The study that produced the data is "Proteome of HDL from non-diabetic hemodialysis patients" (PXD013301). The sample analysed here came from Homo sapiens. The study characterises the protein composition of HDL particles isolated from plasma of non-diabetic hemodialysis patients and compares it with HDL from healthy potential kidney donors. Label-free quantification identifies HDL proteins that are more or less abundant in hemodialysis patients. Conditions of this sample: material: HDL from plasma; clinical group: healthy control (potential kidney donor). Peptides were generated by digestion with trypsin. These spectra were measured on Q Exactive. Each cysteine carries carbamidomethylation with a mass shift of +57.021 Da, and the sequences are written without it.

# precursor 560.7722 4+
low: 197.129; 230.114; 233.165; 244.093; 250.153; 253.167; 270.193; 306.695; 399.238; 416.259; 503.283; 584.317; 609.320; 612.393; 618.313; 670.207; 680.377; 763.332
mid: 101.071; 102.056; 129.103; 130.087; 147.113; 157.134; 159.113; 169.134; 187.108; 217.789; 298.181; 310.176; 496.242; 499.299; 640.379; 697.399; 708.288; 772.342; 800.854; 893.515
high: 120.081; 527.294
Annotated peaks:
- y1 +K, 147.113
- y4 +NLE, 503.283
- y5 +D, 618.313
- y12++, 772.342
- y13++ +G, 800.854
- b2 +LR, 270.193
- b3 +E, 399.238
- b4 +Q, 527.294
- b5 +L, 640.379
- b6 +G, 697.399
- b8 +PV, 893.515
- y1-H2O, 129.103
- y1-NH3, 130.087
- y12-H2O++, 763.332
- b2-NH3, 253.167
- b6-NH3, 680.377
- a4, 499.299
- internal PV-CO, 169.134
- internal PV, 197.129
- internal TQ, 230.114
- immonium Q, 101.071
- immonium E, 102.056
- immonium F, 120.081
Candidate peptides:
1) LREQLGPVTQEFWDNLEK with a calcium ion in place of two protons (+37.947 Da); the site is not settled 90%
Protein match: Apolipoprotein A-I (APOA1, P02647); Measured neutral mass: 2239.060 Da